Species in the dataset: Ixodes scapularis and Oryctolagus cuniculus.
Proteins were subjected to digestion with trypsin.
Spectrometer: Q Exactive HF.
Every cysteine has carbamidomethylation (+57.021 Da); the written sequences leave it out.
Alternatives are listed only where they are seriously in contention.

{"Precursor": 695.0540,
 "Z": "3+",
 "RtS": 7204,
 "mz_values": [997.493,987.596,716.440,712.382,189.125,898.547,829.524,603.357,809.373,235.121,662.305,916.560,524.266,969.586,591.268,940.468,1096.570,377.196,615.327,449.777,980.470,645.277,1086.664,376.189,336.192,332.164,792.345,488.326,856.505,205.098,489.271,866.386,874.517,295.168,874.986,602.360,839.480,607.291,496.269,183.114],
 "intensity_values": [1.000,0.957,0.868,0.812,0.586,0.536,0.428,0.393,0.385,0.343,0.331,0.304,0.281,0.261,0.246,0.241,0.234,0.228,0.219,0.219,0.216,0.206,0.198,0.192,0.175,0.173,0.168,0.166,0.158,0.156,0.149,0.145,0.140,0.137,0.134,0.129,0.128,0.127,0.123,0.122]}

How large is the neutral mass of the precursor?
With 1.00728 as the proton mass, (m/z − 1.00728) × 3 = 2082.140 Da.

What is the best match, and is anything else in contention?
KVFLDLLSAVGNNPHAAFGL (confidence 99%)

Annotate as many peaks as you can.
189.125,y2
336.192,y3
615.327,y6
712.382,y7
940.468,y9
997.493,y10
1096.570,y11
488.326,b4
603.357,b5
716.440,b6
829.524,b7
916.560,b8
987.596,b9
1086.664,b10
980.470,y10-NH3
898.547,b8-H2O
449.777,b8-H2O(2+)
969.586,b9-H2O
205.098,FG internal
235.121,PH internal
376.189,FLD internal
377.196,PHAA internal
489.271,FLDL internal
524.266,PHAAF internal

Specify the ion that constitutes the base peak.
m/z 997.493 is due to y10, that is, the last 10 residues (GNNPHAAFGL), charge 1+.

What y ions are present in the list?
y2, y3, y6, y7, y9, y10 and y11.